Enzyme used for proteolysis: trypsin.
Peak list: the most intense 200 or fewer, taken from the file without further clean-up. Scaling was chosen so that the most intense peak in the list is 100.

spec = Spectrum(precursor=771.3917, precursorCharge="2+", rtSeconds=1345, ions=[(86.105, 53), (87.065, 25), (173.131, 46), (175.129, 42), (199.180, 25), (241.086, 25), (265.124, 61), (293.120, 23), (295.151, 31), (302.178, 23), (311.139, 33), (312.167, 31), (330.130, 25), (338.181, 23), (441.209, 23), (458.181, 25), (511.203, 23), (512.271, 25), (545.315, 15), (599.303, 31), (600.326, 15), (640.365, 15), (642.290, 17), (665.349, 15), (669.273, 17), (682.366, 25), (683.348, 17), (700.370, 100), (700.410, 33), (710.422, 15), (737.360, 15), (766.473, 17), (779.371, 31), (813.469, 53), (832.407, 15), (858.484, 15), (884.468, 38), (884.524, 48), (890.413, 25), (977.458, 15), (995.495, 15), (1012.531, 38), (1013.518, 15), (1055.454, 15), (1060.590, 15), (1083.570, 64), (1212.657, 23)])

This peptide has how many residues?
Peptide length = 14 residues.

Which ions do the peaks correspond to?
ion	m/z
a2	173.13
y2-NH3	295.15
a3	302.18
y2	312.17
int. SIH	338.18
b4-H2O	441.21
int. EEAQ	458.18
y4	512.27
y5	599.30
y6-H2O	682.37
y6-NH3	683.35
y6	700.37
y7	813.47
y8	884.47
y9-NH3	995.50
y9	1012.53
b10-NH3	1013.52
y10	1083.57
y11	1212.66

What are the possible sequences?
SLEEAQALTSSIHR
Confidence: firm, 99%

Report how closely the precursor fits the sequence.
That is an error of -10.2 ppm, since the calculated m/z is 771.3995.